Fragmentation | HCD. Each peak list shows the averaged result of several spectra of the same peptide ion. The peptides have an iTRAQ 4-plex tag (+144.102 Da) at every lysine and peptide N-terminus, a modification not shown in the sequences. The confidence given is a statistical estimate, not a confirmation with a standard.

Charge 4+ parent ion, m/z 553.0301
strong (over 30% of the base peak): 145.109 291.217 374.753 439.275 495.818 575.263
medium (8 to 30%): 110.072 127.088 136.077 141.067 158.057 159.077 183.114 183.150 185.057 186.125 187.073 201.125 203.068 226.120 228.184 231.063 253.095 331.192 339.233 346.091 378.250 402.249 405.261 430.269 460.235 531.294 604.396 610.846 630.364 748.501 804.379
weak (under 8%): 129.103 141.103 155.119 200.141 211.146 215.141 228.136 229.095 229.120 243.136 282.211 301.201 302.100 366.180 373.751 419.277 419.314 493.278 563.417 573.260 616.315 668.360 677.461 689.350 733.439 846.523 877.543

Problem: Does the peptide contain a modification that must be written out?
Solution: Negative.

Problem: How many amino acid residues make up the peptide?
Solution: Its length is 15 residues.

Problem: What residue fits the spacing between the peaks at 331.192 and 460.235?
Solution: Measured gap 129.043 versus residue mass 129.043: a match to glutamate (E).

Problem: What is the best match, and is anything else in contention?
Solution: WEDIDADDDLEANKK
Match confidence: secure, 99%

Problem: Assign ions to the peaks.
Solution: 145.109 whole tag, 159.077 DA-CO internal, 187.073 DA internal, 201.125 DI-CO internal, 203.068 DD-CO internal, 215.141 LE-CO internal, 229.120 DI internal, 231.063 DD internal, 243.136 LE internal, 282.211 y2²⁺, 291.217 y1, 302.100 DAD internal, 331.192 b1, 339.233 y3²⁺, 346.091 DDD internal, 374.753 y4²⁺, 430.269 y5-H2O²⁺, 439.275 y5²⁺, 460.235 b2, 495.818 y6²⁺, 563.417 y2, 575.263 b3, 610.846 y8²⁺, 668.360 y9²⁺, 677.461 y3, 748.501 y4, 877.543 y5